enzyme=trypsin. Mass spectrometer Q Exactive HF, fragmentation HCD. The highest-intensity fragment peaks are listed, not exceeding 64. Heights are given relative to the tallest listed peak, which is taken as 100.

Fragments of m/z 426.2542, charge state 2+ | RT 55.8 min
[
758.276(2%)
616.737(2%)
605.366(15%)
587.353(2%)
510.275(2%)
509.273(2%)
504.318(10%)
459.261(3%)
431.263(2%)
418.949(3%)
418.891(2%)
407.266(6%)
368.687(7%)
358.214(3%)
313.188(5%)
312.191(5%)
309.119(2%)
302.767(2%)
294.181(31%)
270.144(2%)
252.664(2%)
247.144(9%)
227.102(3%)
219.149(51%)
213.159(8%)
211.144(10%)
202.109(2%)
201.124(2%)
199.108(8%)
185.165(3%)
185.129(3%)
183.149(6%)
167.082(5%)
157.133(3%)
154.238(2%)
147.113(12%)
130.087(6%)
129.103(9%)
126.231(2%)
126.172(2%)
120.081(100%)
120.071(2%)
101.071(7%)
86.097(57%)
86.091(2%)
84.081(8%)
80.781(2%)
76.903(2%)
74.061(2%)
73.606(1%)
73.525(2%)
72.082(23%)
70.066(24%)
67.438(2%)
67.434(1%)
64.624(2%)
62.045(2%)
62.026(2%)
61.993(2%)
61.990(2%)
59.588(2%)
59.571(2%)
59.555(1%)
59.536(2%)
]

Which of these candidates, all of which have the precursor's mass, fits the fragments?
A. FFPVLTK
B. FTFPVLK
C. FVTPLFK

C - FVTPLFK.

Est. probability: 99%
Fragment annotation: 70.066 = immonium P; 72.082 = immonium V; 74.061 = immonium T; 84.081 = immonium K-NH3; 86.097 = immonium L/I; 120.081 = immonium F; 129.103 = y1-H2O; 130.087 = y1-NH3; 147.113 = y1; 183.149 = int(PL-CO); 199.108 = int(TP); 201.124 = int(VT); 211.144 = int(PL); 219.149 = a2; 247.144 = b2; 252.664 = y4++; 294.181 = y2; 312.191 = int(TPL); 358.214 = int(PLF); 407.266 = y3; 459.261 = int(TPLF); 504.318 = y4; 587.353 = y5-H2O; 605.366 = y5